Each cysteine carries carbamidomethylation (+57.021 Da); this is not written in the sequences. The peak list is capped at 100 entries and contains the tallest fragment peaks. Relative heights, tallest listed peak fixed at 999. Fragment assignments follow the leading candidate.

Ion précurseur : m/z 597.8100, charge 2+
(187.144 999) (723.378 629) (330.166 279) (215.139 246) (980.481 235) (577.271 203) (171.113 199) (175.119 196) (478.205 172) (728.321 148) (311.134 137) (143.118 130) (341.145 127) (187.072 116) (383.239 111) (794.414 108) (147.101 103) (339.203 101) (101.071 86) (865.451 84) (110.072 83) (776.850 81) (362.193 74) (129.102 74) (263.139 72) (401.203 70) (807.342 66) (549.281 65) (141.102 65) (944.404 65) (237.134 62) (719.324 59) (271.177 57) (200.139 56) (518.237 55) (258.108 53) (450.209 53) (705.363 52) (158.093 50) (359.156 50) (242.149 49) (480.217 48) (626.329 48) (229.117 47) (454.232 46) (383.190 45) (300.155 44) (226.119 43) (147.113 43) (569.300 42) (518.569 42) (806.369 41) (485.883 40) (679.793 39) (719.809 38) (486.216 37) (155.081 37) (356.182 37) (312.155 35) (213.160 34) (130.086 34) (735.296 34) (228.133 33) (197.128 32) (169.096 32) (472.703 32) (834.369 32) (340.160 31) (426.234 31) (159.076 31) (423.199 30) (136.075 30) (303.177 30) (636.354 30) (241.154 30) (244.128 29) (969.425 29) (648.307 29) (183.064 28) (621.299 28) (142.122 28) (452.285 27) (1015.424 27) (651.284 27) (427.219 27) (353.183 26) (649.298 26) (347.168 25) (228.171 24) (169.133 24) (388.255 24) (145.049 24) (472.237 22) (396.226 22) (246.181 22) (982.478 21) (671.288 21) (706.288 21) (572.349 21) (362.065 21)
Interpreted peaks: {"147.113": "y1", "246.181": "y2", "383.239": "y3", "626.329": "y6", "723.378": "y7", "362.193": "y7++", "794.414": "y8", "865.451": "y9", "980.481": "y10", "215.139": "b2", "330.166": "b3", "401.203": "b4", "472.237": "b5", "129.102": "y1-H2O", "130.086": "y1-NH3", "228.171": "y2-H2O", "705.363": "y7-H2O", "197.128": "b2-H2O", "312.155": "b3-H2O", "383.190": "b4-H2O", "454.232": "b5-H2O", "187.144": "a2", "141.102": "internal-AP-CO", "155.081": "internal-PG", "159.076": "internal-DA-CO", "169.096": "internal-AP", "187.072": "internal-DA", "226.119": "internal-APG", "229.117": "internal-LD", "237.134": "internal-HV", "258.108": "internal-DAA", "300.155": "internal-LDA", "341.145": "internal-PGGE", "423.199": "internal-GEHV", "478.205": "internal-PGGEH", "577.271": "internal-PGGEHV", "110.072": "imm(H)"}
Proposed peptides:
1. TLDAAPGGEHVK, 0.99
Modifications: none
Error: +1.2 ppm
Explained intensity: 59%
Cleavages seen: 8 of 11
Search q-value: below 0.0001
Precursor neutral mass: 1193.605 Da
Stretches of unproven order: T1-L2, G7-E9

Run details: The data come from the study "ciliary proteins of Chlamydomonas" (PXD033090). Sample organism: Chlamydomonas reinhardtii. Recorded for this sample: strain: 21gr (CC-1690, mt+); genotype: wild type; material: cilia. The peptides come from proteins digested with trypsin. Acquisition details: instrument Q Exactive HF, fragmentation HCD.